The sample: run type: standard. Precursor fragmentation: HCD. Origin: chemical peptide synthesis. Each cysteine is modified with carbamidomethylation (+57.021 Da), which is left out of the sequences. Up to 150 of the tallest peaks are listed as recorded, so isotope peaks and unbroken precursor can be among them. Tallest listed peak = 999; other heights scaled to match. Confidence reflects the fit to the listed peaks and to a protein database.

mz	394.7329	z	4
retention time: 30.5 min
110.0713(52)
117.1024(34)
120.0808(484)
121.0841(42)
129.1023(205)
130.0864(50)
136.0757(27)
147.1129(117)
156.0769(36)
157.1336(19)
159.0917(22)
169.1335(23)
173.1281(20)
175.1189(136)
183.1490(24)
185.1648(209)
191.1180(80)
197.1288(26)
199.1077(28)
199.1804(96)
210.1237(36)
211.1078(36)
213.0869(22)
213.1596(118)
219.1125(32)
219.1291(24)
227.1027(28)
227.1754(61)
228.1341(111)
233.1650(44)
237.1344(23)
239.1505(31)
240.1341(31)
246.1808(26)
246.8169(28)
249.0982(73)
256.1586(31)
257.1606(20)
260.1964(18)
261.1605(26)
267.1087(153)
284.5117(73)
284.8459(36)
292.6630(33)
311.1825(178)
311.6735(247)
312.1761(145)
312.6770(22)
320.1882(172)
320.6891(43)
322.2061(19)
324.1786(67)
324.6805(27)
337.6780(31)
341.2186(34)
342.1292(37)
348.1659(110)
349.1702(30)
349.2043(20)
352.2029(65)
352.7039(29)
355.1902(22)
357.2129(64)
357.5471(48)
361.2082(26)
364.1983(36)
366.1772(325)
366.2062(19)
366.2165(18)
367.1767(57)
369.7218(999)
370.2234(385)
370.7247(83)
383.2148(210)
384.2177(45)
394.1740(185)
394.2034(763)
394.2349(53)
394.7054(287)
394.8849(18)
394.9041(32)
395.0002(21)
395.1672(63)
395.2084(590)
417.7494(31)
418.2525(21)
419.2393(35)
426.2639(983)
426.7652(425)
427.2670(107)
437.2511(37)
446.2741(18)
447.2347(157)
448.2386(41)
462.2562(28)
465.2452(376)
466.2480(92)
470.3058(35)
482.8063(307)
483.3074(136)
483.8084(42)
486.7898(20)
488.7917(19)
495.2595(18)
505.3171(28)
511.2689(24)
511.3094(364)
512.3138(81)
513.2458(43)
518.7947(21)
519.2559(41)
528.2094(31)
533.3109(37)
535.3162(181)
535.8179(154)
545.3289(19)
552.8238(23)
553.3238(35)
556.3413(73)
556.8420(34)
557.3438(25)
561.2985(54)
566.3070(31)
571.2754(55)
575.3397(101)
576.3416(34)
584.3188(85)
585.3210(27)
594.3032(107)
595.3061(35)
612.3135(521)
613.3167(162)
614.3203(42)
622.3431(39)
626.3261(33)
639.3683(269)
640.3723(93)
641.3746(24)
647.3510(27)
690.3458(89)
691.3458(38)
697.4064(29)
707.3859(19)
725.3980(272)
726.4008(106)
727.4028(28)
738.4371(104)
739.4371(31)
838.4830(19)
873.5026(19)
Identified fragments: 175.1189 -> y1+, 383.2148 -> y3+, 511.3094 -> y4+, 256.1586 -> y4++, 639.3683 -> y5+, 320.1882 -> y5++, 738.4371 -> y6+, 369.7218 -> y6++, 246.8169 -> y6+++, 426.2639 -> y7++, 284.5117 -> y7+++, 482.8063 -> y8++, 322.2061 -> y8+++, 556.3413 -> y9++, 267.1087 -> b2+, 366.1772 -> b3+, 465.2452 -> b4+, 612.3135 -> b5+, 725.3980 -> b6+, 838.4830 -> b7+, 533.3109 -> b9++, 622.3431 -> y5-NH3+, 311.6735 -> y5-NH3++, 361.2082 -> y6-NH3++, 417.7494 -> y7-NH3++, 249.0982 -> b2-H2O+, 348.1659 -> b3-H2O+, 447.2347 -> b4-H2O+, 594.3032 -> b5-H2O+, 707.3859 -> b6-H2O+, 437.2511 -> a4+, 584.3188 -> a5+, 697.4064 -> a6+, 185.1648 -> internal IV-CO, 199.1804 -> internal LI-CO, 213.1596 -> internal IV, 227.1754 -> internal LI, 228.1341 -> internal VQ, 233.1650 -> internal FL-CO, 237.1344 -> internal HV, 257.1606 -> internal QK, 261.1605 -> internal FL, 341.2186 -> internal IVQ, 427.2670 -> internal VQKA, 110.0713 -> imm H, 120.0808 -> imm F, 121.0841 -> imm F M+1, 284.8459 -> y7+++ M+1, 312.1761 -> y5-NH3++ M+1, 312.6770 -> y5-NH3++ M+2, 320.6891 -> y5++ M+1, 349.1702 -> b3-H2O+ M+1, 367.1767 -> b3+ M+1, 370.2234 -> y6++ M+1, 370.7247 -> y6++ M+2, 384.2177 -> y3+ M+1, 418.2525 -> y7-NH3++ M+1, 426.7652 -> y7++ M+1, 448.2386 -> b4-H2O+ M+1, 466.2480 -> b4+ M+1, 483.3074 -> y8++ M+1, 483.8084 -> y8++ M+2, 512.3138 -> y4+ M+1, 556.8420 -> y9++ M+1, 557.3438 -> y9++ M+2, 585.3210 -> a5+ M+1, 595.3061 -> b5-H2O+ M+1, 613.3167 -> b5+ M+1, 614.3203 -> b5+ M+2, 640.3723 -> y5+ M+1, 641.3746 -> y5+ M+2, 726.4008 -> b6+ M+1, 727.4028 -> b6+ M+2, 739.4371 -> y6+ M+1
Proposed sequence: EHVVFLIVQKAHR
Conf.: very high, 99%
Modifications: none
Error: -1.3 ppm
Explained intensity: 67%
Bonds covered: 10 of 12
Order not fixed by the main ion series: E1-H2, A11-H12